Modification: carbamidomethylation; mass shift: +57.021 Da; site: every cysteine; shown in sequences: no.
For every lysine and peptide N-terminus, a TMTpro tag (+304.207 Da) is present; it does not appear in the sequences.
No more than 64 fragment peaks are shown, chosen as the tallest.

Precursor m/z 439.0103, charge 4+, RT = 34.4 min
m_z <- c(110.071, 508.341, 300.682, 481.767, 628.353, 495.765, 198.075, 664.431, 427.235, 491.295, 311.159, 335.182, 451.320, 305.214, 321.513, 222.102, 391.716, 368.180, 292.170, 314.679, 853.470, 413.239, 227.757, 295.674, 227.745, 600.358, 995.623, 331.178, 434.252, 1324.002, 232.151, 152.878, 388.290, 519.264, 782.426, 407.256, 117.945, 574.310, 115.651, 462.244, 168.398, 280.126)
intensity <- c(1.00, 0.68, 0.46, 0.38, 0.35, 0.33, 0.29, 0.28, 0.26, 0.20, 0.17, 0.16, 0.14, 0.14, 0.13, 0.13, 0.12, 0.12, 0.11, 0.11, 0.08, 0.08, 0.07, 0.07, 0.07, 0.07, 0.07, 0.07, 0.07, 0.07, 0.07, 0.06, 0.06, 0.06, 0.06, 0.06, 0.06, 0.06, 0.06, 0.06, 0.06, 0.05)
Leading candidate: WHPGAHVGVGK, probability 99%
Modifications: only the fixed ones
Chemical formula: C69[13C]14H127N19[15N]4O18
Precursor mass error: +2.3 ppm
From protein: Large ribosomal subunit protein bL27m (MRPL27, Q9P0M9)
Position in protein: 75-85
What each peak is: 451.32 is y1, 508.34 is y2, 664.43 is y4, 491.30 is b1, 628.35 is b2, 314.68 is b2²⁺, 782.43 is b4, 391.72 is b4²⁺, 853.47 is b5, 427.24 is b5²⁺, 495.77 is b6²⁺, 600.36 is a2, 462.24 is int PGAHV, 519.26 is int PGAHVG, 110.07 is H immonium, 305.21 is cleaved tag

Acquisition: Origin (species): Homo sapiens. Digestion: trypsin. Fragmentation technique: HCD.